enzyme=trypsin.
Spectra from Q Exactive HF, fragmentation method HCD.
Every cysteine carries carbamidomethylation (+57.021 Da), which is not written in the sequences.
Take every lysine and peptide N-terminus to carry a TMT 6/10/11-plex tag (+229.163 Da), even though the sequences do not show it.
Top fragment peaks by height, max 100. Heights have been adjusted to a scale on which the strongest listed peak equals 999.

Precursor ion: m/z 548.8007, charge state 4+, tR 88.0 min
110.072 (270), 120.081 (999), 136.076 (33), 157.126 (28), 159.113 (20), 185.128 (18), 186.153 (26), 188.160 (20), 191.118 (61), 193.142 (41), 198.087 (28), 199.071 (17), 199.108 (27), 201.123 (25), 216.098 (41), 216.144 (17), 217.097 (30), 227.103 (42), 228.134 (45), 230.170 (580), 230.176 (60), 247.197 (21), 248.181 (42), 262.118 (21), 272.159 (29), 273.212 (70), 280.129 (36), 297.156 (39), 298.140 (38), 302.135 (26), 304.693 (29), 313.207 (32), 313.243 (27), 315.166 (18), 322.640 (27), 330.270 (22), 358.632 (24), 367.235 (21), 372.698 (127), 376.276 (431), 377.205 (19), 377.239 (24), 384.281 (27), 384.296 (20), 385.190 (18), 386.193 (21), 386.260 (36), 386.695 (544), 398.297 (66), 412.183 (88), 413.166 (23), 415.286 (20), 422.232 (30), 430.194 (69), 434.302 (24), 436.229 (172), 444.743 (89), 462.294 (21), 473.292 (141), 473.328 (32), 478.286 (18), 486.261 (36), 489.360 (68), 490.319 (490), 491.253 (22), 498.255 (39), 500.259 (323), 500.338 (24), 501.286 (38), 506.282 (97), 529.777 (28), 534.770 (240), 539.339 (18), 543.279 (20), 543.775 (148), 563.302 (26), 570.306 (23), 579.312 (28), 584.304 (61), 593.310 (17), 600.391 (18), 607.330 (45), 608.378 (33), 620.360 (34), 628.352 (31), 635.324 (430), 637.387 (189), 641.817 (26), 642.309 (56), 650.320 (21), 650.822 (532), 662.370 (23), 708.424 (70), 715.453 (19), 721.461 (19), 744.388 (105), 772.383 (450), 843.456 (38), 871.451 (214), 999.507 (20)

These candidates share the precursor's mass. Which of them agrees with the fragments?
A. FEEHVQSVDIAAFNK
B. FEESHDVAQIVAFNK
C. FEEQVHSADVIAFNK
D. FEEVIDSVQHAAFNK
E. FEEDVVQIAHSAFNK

A: FEEHVQSVDIAAFNK. The b and y ion matches total 16 for A, 7 for B, 10 for C, 7 for D and 7 for E.

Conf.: 0.99
What each peak is: 120.081 (imm(F)) | 230.170 (whole tag) | 386.695 (b4++) | 650.822 (b9++) | 490.319 (y2+) | 772.383 (b4+) | 376.276 (y1+) | 635.324 (b3+) | 500.259 (b6++) | 110.072 (imm(H)) | 534.770 (b7-H2O++) | 871.451 (b5+) | 637.387 (y3+) | 436.229 (b5++) | 543.775 (b7++) | 473.292 (y2-NH3+) | 744.388 (a4+) | 506.282 (b2+) | 708.424 (y4+) | 430.194 (internal QSVD) | 584.304 (b8-H2O++) | 642.309 (b9-NH3++) | 607.330 (a3+) | 228.134 (internal VQ) | 216.098 (internal QS) | 297.156 (internal VQS-H2O) | 843.456 (a5+) | 620.360 (y3-NH3+) | 198.087 (internal QS-H2O) | 641.817 (b9-H2O++) | 302.135 (internal SVD) | 377.239 (b1+) | 491.253 (b6-H2O++) | 262.118 (internal FN) | 999.507 (b6+) | 478.286 (a2+) | 185.128 (internal IA) | 315.166 (internal VQS) | 593.310 (b8++)